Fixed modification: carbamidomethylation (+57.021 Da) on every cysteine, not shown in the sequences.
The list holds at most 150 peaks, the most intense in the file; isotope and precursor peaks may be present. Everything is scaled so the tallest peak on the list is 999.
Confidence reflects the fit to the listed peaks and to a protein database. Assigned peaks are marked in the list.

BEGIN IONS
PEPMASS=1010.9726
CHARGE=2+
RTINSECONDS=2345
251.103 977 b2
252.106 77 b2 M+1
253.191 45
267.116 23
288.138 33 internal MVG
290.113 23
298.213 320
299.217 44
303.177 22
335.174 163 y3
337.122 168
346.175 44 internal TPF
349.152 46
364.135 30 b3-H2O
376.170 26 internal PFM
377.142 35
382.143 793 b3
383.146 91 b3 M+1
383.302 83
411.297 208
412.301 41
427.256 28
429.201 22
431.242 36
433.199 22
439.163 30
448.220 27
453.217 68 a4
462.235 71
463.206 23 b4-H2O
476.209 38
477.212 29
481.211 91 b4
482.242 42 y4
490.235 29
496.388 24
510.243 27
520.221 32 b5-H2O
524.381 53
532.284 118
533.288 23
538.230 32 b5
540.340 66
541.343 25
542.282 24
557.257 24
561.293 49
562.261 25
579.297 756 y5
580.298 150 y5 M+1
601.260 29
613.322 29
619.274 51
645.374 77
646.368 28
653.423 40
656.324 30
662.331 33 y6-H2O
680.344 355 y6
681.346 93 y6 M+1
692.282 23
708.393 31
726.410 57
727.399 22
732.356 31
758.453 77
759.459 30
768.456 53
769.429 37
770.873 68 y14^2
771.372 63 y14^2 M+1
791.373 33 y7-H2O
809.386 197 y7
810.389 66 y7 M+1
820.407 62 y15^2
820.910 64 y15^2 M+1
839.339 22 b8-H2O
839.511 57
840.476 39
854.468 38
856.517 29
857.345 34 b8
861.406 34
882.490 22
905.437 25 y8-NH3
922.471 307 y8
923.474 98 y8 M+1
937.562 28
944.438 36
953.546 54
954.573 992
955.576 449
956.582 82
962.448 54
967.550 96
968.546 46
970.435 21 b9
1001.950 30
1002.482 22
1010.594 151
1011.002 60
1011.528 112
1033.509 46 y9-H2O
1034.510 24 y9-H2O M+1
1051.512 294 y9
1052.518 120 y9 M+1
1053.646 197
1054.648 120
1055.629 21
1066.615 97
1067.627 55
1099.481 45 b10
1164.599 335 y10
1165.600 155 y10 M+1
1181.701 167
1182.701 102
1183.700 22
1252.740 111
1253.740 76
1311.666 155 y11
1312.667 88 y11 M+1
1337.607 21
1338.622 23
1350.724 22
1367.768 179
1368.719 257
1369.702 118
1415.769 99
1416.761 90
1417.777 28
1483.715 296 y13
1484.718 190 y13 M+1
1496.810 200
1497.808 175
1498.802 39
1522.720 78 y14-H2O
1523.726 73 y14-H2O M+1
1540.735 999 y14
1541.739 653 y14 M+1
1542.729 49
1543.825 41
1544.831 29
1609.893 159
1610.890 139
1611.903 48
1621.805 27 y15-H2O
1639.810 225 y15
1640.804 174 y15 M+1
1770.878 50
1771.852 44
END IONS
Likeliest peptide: SYMVGN(+0.98)GFLELETPFMGK
Reliability: 0.98
Other possibilities: none found
Error: -0.8 ppm
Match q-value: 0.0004
Source protein: Aspartate--tRNA(Asp/Asn) ligase (aspS, Q1D3C3)
Location: 160-177
Measured neutral mass: 2019.931 Da
Order taken from the database: S1-Y2, N6-G7, M16-K18

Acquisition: The sample was taken from Myxococcus xanthus DK 1622. Recorded for this sample: strain: DK1622 background; material: cells. Protease: trypsin. Instrument used: Orbitrap Exploris 480. Fragmentation used: HCD.